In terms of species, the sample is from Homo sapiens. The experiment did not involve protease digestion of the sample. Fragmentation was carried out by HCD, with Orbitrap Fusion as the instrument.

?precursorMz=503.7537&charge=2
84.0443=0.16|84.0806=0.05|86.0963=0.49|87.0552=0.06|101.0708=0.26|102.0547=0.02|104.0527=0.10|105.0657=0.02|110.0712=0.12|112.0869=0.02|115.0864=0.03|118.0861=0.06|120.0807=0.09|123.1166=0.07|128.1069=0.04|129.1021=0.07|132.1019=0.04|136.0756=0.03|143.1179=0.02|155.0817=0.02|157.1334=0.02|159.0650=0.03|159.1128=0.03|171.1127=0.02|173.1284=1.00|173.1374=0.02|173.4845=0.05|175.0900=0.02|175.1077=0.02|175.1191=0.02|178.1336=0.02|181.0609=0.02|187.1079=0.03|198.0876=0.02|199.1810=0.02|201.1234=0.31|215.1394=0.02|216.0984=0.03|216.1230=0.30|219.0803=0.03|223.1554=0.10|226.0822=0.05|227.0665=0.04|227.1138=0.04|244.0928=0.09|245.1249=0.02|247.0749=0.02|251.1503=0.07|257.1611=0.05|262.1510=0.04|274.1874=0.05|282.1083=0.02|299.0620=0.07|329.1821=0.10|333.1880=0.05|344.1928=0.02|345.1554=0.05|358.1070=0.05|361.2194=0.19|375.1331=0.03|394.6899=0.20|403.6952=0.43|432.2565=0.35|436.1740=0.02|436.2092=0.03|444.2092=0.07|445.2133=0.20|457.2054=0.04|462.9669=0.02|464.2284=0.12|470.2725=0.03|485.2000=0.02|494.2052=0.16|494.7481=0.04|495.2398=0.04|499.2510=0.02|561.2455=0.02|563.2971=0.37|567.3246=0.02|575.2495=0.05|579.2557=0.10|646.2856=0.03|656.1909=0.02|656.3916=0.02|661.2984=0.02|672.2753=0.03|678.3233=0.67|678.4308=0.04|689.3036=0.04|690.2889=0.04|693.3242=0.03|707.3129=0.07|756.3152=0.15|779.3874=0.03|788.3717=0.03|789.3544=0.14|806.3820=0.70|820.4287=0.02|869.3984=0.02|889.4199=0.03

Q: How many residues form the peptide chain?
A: The peptide has 9 residues.

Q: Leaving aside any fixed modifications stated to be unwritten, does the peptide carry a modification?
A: None to report.

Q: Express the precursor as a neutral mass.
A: (m/z − 1.00728) × 2 = 1005.493 Da.

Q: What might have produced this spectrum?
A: SLQDMASRV [very strong, 99%]

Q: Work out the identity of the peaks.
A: [(84.0443, "imm Q-NH3"), (86.0963, "imm L/I"), (101.0708, "imm Q"), (104.0527, "imm M"), (112.0869, "imm R-NH3"), (118.0861, "y1"), (173.1284, "a2"), (201.1234, "b2"), (216.0984, "internal QD-CO"), (219.0803, "internal DM-CO"), (244.0928, "internal QD"), (247.0749, "internal DM"), (257.1611, "y2-NH3"), (274.1874, "y2"), (329.1821, "b3"), (344.1928, "y3-NH3"), (361.2194, "y3"), (375.1331, "internal QDM"), (394.6899, "y7-H2O²⁺"), (403.6952, "y7²⁺"), (432.2565, "y4"), (436.2092, "b8-H2O²⁺"), (444.2092, "b4"), (445.2133, "b8²⁺"), (494.7481, "p-H2O²⁺"), (495.2398, "p-NH3²⁺"), (563.2971, "y5"), (575.2495, "b5"), (646.2856, "b6"), (661.2984, "y6-NH3"), (678.3233, "y6"), (788.3717, "y7-H2O"), (789.3544, "y7-NH3"), (806.3820, "y7"), (889.4199, "b8")]

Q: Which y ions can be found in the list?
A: y1, y2, y3, y4, y5, y6 and y7.